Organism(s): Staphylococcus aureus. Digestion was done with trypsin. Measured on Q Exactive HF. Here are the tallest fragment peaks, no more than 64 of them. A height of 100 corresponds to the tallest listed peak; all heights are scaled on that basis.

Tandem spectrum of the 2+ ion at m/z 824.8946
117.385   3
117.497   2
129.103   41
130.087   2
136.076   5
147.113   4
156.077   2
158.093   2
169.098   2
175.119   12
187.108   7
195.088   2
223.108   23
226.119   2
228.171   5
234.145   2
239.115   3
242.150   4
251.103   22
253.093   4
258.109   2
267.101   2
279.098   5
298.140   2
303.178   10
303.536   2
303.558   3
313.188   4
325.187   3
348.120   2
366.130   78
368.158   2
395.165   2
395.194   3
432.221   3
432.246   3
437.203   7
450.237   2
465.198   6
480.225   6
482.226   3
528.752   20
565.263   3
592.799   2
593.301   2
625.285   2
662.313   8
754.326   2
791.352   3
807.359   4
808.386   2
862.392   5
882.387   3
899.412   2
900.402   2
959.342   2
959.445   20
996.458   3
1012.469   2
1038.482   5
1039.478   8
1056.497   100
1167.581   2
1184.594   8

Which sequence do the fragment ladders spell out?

Taking the precursor at m/z 824.8946 with its charge of 2+, we get a neutral mass of 1647.775 Da.

y ladder as read from the C-terminus, with water plus a proton (19.018) as the base:
y1 175.119: +156.101 = R
y2 303.178: +128.059 = Q
y3 432.221: +129.043 = E
y5 662.313: +230.092 = a gap consistent with E + T, or M + V
y6 791.352: +129.039 = E
y7 862.392: +71.040 = A
y8 959.445: +97.053 = P
y9 1056.497: +97.052 = P
y10 1184.594: +128.097 = K
From the last y ion to the intact peptide (MH+): 464.19 = a gap that this step does not resolve

b series, read from the N-terminus, beginning at a proton (1.007):
b2 251.103: +250.096 = a gap consistent with S + Y
b3 366.130: +115.027 = D
b4 465.198: +99.068 = V

Putting the steps together: [250.096]DVKPPAE[230.092]EQR. This is not a full sequence.

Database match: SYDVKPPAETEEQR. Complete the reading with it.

250.096 = SY (calculated 250.095)
230.092 = TE (calculated 230.090)
The whole peptide comes to 1647.774 Da, against 1647.775 measured.

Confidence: 99%
Annotation: 136.076 is immonium Y, 158.093 is y1-NH3, 169.098 is internal-PA, 175.119 is y1, 223.108 is a2, 228.171 is internal-VK, 251.103 is b2, 258.109 is internal-EQ, 279.098 is internal-YD, 298.140 is internal-PAE, 303.178 is y2, 348.120 is b3-H2O, 366.130 is b3, 395.194 is internal-PPAE, 432.221 is y3, 437.203 is a4, 465.198 is b4, 480.225 is y8^2, 528.752 is y9^2, 592.799 is y10^2, 593.301 is y10^2 isotope, 625.285 is internal-PPAETE, 662.313 is y5, 791.352 is y6, 862.392 is y7, 959.445 is y8, 1038.482 is y9-H2O, 1039.478 is y9-NH3, 1056.497 is y9, 1184.594 is y10